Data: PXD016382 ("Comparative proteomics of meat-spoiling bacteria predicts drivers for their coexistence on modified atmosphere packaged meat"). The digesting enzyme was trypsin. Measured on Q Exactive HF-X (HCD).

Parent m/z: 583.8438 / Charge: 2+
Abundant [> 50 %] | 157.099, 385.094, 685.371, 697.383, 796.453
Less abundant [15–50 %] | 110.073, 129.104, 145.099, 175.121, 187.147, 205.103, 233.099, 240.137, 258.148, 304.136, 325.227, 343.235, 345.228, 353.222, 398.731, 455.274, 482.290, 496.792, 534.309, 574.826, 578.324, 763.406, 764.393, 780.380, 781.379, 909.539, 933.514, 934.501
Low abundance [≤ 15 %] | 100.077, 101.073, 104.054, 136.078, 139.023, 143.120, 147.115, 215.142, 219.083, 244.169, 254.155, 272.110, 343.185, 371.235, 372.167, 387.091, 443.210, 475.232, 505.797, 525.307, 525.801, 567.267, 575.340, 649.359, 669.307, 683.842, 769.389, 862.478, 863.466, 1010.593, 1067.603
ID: VGTIVNTHGIR (confidence 0.99)
Elemental formula: C50H87N17O15
Monoisotopic mass: 1165.6568 Da
Precursor mass error: +14.0 ppm
Matched intensity: 44%
Bond coverage: 8 of 10
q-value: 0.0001
Peak identities: 796.453: y7, 697.383: y6, 157.099: b2, 258.148: b3, 240.137: b3-18, 534.309: y10^2+, 909.539: y8, 175.121: y1, 398.731: y7^2+, 129.104: a2, 455.274: y8^2+, 482.290: y4, 353.222: b4-18, 345.228: y3, 187.147: int TI-28, 110.073: immonium H, 496.792: y9-18^2+, 505.797: y9^2+, 371.235: b4, 525.307: y10-18^2+, 1067.603: y10, 215.142: int TI, 525.801: y10-17^2+, 1010.593: y9